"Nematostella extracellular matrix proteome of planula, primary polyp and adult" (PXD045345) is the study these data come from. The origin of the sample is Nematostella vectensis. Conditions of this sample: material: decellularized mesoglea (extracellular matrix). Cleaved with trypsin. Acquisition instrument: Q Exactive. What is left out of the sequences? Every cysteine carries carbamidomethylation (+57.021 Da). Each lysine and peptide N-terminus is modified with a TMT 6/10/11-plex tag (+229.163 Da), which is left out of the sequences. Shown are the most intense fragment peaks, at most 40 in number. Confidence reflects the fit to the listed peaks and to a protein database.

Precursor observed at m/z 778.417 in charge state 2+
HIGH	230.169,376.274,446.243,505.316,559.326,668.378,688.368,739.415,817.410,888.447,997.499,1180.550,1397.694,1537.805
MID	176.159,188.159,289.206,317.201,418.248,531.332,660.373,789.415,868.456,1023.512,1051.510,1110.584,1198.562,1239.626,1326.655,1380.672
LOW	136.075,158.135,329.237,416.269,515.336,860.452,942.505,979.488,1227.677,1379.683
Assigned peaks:
ion	m/z
Y immonium	136.075
cleaved tag	230.169
a1	289.206
b1	317.201
y1	376.274
a2	418.248
b2	446.243
y2	505.316
a3	531.332
b3	559.326
a4	660.373
y3	668.378
b4	688.368
y4	739.415
a5	789.415
b5	817.410
a6	860.452
y5	868.456
b6	888.447
y6-H2O	979.488
y6	997.499
a7	1023.512
b7	1051.510
y7	1110.584
b8	1180.550
y8	1239.626
Interpretation: SEIEEAYEK (99%)
Modified residues: only the fixed ones
Molecular formula: C63[13C]8H112N12[15N]2O24
Calculated mass: 1554.8183 Da
Intensity explained: 79%
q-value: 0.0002
Protein match: AAA+ ATPase domain-containing protein (NEMVEDRAFT_v1g159788, A7RKK0)
Position in protein: 360-368
Taxon: Nematostella vectensis
Measured neutral mass: 1554.819 Da